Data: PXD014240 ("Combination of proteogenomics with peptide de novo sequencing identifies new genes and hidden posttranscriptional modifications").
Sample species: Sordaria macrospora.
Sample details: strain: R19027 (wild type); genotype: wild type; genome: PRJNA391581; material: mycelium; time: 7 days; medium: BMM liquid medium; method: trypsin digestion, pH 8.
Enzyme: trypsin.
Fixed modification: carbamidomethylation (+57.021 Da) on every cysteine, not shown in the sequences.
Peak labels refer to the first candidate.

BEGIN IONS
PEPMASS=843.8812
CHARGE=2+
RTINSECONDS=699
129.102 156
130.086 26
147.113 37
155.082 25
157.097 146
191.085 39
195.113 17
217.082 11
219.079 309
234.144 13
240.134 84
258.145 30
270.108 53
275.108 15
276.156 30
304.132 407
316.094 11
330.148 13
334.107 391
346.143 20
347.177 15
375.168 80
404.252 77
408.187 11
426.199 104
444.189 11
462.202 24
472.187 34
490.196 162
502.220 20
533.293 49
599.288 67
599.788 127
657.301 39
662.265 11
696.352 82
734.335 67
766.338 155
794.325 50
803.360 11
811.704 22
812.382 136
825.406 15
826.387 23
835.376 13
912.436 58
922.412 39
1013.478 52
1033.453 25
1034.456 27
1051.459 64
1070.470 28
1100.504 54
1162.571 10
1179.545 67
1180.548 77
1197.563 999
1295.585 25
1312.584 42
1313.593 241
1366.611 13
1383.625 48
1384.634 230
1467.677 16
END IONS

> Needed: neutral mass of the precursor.
1685.748 Da, the result of (m/z minus 1.00728) times 2.

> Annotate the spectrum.
ion	m/z
a2	129.102
y1-NH3	130.086
y1	147.113
b2	157.097
int(M[Oxidation]A-CO)	191.085
int(SE)	217.082
int(M[Oxidation]A)	219.079
b3-CH4SO	240.134
y2-H2O	258.145
y2	276.156
b3	304.132
int(M[Oxidation]AD)	334.107
a4	347.177
b4	375.168
y3	404.252
b5-CH4SO	426.199
a5	462.202
b5-H2O	472.187
b5	490.196
y4	533.293
y10++	599.288
y5	696.352
y6	825.406
precursor-NH3++	835.376
y7	912.436
y8	1013.478
y9	1100.504
y10-H2O	1179.545
y10-NH3	1180.548
y10	1197.563
y11-NH3	1295.585
y11	1312.584
y12-NH3	1366.611
y12	1383.625

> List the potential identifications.
GVM[Oxidation]ADPSTSEYEKEK
Confidence: secure, 99%

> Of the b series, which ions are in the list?
b2, b3, b4 and b5.

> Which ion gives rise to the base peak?
Peak at m/z 1197.563, assigned y10: the last 10 residues (PSTSEYEKEK), charge 1+.

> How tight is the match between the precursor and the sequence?
Error in ppm: +1.4 (calculated m/z 843.8800).